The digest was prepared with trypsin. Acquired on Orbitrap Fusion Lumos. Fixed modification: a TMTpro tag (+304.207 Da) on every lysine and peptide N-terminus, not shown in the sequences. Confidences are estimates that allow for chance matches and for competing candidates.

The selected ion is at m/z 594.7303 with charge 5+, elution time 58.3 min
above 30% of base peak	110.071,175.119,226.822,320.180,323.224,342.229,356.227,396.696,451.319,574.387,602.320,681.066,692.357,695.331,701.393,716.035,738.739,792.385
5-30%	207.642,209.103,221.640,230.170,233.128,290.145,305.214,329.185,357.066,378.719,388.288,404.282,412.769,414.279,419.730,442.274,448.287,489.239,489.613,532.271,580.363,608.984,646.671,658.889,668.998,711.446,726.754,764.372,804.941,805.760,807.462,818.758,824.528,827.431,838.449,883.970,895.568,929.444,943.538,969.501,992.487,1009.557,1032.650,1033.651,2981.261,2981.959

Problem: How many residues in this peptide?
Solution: Residue count: 20.

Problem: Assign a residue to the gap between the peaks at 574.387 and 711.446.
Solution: The spacing comes out at 137.059. That corresponds to histidine (H), residue mass 137.059.

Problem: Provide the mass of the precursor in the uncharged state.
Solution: 2968.615 Da, calculated as (m/z − 1.00728) × 5.

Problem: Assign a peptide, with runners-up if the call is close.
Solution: VIGHLAHGNLEYKHPYLEDR
Confidence in the match: firm, 99%

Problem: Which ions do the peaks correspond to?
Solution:
mz,ion
110.071,imm H
175.119,y1
209.103,int(AH)
290.145,y2
305.214,tag ion
356.227,b4++
396.696,y6++
404.282,b1
412.769,b5++
448.287,b6++
532.271,y4
574.387,b3
646.671,y13+++
658.889,b10++
681.066,b13+++
692.357,y14+++
695.331,y5
711.446,b4
716.035,y15+++
726.754,b14+++
792.385,y6
804.941,b12++
824.528,b5
827.431,y10++
883.970,y11++
895.568,b6
929.444,y7
969.501,y13++

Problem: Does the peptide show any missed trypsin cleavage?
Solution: 1: after K13.

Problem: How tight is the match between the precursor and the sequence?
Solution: The expected m/z is 594.7306, making the error -0.6 ppm.

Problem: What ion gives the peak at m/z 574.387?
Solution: Ion: b3. m/z: 574.387. Corresponds to the first 3 residues (VIG), charge 1+.